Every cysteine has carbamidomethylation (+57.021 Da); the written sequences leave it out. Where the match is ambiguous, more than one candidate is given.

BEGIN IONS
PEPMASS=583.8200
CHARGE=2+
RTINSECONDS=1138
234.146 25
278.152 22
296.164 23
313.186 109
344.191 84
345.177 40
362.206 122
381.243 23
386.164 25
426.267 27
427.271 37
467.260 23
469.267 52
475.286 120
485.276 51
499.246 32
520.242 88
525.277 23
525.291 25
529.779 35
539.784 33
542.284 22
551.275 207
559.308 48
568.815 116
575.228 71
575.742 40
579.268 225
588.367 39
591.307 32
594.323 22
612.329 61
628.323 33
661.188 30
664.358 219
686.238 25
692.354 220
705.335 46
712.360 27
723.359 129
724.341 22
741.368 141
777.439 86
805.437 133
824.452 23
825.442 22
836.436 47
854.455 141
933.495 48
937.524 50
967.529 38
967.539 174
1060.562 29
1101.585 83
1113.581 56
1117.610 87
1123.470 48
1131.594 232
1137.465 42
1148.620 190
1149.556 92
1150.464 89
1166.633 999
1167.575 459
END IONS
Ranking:
1. AQLIELIQSK with an aluminium ion in place of three protons (+23.958 Da) (unlocalised) (90%)
Source protein: Histone family protein DNA-binding protein (Amuc_1896, B2UNJ4)
Assignments:
mz,ion
234.146,y2
362.206,y3
475.286,y4
588.367,y5
741.368,y6
854.455,y7
967.539,y8
313.186,b3
426.267,b4
579.268,b5
692.354,b6
805.437,b7
933.495,b8
344.191,y3-H2O
345.177,y3-NH3
723.359,y6-H2O
724.341,y6-NH3
836.436,y7-H2O
539.784,y9-NH3++
296.164,b3-NH3
551.275,a5
664.358,a6
777.439,a7
1166.633,prec

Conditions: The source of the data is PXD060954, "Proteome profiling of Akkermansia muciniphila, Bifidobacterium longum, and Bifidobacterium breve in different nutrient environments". The sample was taken from Akkermansia muciniphila ATCC BAA-835. Recorded for this sample: strain: ATCC BAA-835; treatment: monoculture; medium: BHI base medium; material: cell pellet; time: 24 h. Digestion was done with trypsin. Data acquired on timsTOF Pro.